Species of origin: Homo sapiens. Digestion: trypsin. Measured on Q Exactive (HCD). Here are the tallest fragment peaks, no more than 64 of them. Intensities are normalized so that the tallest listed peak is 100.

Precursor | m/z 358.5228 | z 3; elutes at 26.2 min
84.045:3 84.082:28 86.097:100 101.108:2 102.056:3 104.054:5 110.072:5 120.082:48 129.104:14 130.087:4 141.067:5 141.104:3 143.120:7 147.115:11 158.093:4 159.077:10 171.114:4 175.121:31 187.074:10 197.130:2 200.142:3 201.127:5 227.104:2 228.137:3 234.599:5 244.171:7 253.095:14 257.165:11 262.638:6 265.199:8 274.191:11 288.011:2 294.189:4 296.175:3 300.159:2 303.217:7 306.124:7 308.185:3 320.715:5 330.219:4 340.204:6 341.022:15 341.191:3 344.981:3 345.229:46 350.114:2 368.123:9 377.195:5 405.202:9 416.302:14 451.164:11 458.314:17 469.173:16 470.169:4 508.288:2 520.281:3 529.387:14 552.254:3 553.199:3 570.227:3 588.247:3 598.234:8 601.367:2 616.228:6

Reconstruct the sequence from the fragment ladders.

The precursor m/z of 358.5228 at charge 3+ translates to a neutral mass of 1072.547 Da.

y ions, from the C-terminus, starting at water plus a proton (19.018):
y1 175.121: +156.103 = R
y2 274.191: +99.070 = V
y3 345.229: +71.038 = A
y4 458.314: +113.085 = L/I
Step from the last y ion to MH+: 615.24 = an unresolved gap

The b ladder begins at 1.007 (a proton) and is read from the N-terminus:
b2 253.095: +252.088 = a gap that fits D + H (order open)
b3 368.123: +115.028 = D
b4 469.173: +101.050 = T

Between the cleavages of b 469.173 and y 458.314, by the precursor mass: 147.07 = F

Result: [252.088 Da]DTFLAVR, incomplete where a mass is shown. Read L as L or I.

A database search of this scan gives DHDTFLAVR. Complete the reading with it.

The gap of 252.088 is DH, calculated 252.086.
Whole peptide: calculated 1072.530 Da, measured 1072.547.

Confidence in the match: near certain, 99%
Identified fragments: {"175.121": "y1", "274.191": "y2", "345.229": "y3", "458.314": "y4", "253.095": "b2", "368.123": "b3", "469.173": "b4", "158.093": "y1-NH3", "257.165": "y2-NH3", "350.114": "b3-H2O", "451.164": "b4-H2O", "598.234": "b5-H2O", "143.120": "int. AV-CO", "171.114": "int. AV", "86.097": "Imm-L/I", "110.072": "Imm-H", "120.082": "Imm-F"}